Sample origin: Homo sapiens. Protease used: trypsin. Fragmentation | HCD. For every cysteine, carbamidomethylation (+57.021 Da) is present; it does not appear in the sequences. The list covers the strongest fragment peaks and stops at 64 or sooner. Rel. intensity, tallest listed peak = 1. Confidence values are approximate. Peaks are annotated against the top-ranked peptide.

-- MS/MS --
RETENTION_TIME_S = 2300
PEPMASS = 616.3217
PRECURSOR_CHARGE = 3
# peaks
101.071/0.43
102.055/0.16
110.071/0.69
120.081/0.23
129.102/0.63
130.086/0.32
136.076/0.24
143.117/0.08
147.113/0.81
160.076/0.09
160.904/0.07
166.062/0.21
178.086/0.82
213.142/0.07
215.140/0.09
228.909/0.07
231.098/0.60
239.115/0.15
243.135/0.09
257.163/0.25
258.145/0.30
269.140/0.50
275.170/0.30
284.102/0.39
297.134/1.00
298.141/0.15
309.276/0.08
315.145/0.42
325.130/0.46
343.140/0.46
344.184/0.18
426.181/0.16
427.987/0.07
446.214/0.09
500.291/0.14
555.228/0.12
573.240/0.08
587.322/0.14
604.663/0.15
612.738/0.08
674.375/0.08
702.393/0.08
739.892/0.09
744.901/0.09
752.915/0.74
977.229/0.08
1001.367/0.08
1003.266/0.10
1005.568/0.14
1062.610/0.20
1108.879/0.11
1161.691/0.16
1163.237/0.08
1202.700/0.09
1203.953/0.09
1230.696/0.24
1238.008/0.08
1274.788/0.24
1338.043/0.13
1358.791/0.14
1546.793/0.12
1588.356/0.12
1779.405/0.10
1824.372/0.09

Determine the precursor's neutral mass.
From (m/z − 1.00728) × 3 we get 1845.943 Da.

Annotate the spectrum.
101.071,imm Q
102.055,imm E
110.071,imm H
120.081,imm F
129.102,y1-H2O
130.086,y1-NH3
136.076,imm Y
147.113,y1
178.086,a1
215.140,internal EI-CO
231.098,internal TE
239.115,internal HT
243.135,internal EI
257.163,y2-H2O
258.145,y2-NH3
275.170,y2
315.145,a2
325.130,b2-H2O
343.140,b2
344.184,internal TEI
426.181,b3-H2O
500.291,y4
555.228,b4-H2O
573.240,b4
587.322,y5
702.393,y12(2+)
752.915,y13(2+)

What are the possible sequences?
[Acetyl]-YHTEIVFARTSPQQK
How sure: 0.98